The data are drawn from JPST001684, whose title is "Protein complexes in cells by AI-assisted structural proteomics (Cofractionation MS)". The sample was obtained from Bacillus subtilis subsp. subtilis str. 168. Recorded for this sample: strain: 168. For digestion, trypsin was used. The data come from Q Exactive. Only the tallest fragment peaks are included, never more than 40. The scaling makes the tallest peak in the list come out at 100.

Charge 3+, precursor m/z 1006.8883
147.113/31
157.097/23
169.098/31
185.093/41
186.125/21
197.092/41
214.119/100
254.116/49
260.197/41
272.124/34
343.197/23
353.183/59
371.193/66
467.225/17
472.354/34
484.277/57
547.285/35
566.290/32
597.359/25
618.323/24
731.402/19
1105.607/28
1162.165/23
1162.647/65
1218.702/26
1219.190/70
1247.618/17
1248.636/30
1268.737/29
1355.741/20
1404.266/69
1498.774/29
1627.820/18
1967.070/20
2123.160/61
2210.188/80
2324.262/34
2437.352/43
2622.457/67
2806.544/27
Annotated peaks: 147.113 (y1 +K), 260.197 (y2 +I), 472.354 (y4 +LV), 1247.618 (y11), 214.119 (b2 +VN), 197.092 (b2-NH3), 467.225 (b5-H2O), 566.290 (b6-H2O), 186.125 (a2), 254.116 (internal PSS-H2O), 272.124 (internal PSS), 371.193 (internal PSSV), 484.277 (internal PSSVI), 597.359 (internal PSSVIL)
Top hit: VNPSSVILSGVLLLEHLGW(diox)NEAADLVIK
Certainty: 35%
Could also be: none in contention
Observed mass: 3017.643 Da